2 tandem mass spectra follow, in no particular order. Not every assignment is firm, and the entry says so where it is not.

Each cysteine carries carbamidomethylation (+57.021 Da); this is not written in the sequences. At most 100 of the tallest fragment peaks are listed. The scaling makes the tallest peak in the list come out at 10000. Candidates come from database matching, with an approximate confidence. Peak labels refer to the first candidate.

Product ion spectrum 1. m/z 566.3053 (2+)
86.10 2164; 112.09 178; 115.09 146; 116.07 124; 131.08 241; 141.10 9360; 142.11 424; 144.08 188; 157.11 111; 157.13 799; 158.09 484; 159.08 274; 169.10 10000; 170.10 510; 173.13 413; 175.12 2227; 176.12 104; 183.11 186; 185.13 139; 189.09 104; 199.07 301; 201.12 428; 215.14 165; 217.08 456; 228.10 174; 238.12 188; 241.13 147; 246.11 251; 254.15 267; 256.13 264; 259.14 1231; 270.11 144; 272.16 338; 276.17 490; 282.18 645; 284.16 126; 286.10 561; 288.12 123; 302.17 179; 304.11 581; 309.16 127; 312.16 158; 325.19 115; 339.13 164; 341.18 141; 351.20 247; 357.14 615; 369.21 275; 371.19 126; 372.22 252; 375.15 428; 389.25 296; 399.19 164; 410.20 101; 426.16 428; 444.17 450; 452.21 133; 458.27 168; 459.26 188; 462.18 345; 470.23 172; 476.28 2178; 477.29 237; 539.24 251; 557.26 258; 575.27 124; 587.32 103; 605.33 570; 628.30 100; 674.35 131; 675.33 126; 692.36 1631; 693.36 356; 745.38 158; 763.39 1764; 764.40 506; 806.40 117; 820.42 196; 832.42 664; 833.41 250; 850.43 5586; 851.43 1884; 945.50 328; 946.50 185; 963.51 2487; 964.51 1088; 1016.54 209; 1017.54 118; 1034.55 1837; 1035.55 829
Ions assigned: nothing assigned
Peptide: none found

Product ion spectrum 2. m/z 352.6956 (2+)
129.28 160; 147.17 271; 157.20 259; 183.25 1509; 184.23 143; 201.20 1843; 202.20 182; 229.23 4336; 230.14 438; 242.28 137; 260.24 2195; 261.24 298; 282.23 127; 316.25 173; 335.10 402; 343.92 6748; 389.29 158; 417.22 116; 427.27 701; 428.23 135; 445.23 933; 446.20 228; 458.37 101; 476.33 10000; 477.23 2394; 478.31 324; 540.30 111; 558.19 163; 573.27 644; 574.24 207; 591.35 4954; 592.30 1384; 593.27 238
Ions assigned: nothing assigned
Peptide: no peptide assigned

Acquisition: Species listed for the study: Escherichia coli and Homo sapiens. Protease: trypsin. Acquisition instrument: Orbitrap Fusion Lumos. Fragment tolerance: 0.5 m/z.